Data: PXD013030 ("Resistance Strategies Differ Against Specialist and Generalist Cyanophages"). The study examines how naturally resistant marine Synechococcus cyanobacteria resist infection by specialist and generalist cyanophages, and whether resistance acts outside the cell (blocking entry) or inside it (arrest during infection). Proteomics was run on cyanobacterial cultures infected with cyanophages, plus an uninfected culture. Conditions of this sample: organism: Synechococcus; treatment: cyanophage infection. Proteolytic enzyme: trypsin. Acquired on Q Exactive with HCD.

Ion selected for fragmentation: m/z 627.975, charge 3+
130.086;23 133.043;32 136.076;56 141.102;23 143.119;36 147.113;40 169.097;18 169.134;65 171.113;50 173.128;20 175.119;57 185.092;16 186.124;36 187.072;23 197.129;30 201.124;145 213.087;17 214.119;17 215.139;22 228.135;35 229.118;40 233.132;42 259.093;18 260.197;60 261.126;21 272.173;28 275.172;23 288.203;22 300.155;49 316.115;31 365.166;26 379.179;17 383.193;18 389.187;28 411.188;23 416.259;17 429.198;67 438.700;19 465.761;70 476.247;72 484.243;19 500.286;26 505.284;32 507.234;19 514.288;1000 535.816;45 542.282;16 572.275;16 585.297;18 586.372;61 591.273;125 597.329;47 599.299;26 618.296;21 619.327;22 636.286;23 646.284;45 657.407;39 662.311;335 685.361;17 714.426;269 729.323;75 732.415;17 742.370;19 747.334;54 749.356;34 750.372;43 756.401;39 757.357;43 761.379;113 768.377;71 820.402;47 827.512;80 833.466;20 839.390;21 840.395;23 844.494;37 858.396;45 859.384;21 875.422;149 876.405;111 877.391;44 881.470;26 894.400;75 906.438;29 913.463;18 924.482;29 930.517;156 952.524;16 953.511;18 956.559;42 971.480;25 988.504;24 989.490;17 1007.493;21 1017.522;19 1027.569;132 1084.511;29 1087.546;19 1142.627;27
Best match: M[+15.9949]IQQETFLNVADNSGAK
Reliability: 0.99
Also possible: nothing close
Formula: C79H128N22O29S
Monoisotopic mass: 1880.8938 Da
Share of listed intensity explained: 28%
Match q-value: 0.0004
Neutral mass: 1880.903 Da
Peak labels: 147.11 = y1, 275.17 = y3, 476.25 = y5, 591.27 = y6, 662.31 = y7, 761.38 = y8, 875.42 = y9, 988.50 = y10, 261.13 = b2, 389.19 = b3, 646.28 = b5, 747.33 = b6, 894.40 = b7, 1007.49 = b8, 130.09 = y1-NH3, 201.12 = y2-NH3, 858.40 = y9-NH3, 971.48 = y10-NH3, 197.13 = b2-CH4SO, 729.32 = b6-H2O, 233.13 = a2, 618.30 = a5